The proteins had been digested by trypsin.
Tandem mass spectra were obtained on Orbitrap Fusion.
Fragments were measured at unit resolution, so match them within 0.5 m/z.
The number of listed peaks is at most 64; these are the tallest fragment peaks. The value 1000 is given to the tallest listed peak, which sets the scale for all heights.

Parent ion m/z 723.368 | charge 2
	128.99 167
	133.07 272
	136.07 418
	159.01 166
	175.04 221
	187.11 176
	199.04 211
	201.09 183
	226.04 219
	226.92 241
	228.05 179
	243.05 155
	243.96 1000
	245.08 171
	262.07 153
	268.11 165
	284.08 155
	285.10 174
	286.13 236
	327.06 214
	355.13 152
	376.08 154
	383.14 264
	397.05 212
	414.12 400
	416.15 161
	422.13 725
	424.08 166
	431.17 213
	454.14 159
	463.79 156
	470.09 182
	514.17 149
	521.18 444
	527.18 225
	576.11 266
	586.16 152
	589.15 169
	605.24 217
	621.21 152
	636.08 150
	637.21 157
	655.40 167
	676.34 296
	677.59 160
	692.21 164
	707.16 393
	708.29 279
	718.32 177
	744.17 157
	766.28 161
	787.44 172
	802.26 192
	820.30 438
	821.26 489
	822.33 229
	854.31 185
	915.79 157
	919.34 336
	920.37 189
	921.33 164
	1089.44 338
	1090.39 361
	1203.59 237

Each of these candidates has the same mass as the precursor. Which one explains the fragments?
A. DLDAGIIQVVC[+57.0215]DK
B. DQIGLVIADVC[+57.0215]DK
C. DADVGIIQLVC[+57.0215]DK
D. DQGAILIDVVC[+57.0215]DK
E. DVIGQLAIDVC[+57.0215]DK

Choice B, DQIGLVIADVC[+57.0215]DK.

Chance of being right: 0.99
Fragment ions:
y1-H2O	128.99
b2-H2O	226.04
b2-NH3	226.92
b2	243.96
y2	262.07
b4-NH3	397.05
b4	414.12
y3	422.13
y4	521.18
b5	527.18
y5	636.08
y6	707.16
y7-H2O	802.26
y7	820.30
y8	919.34
y8 isotope	920.37
y10	1089.44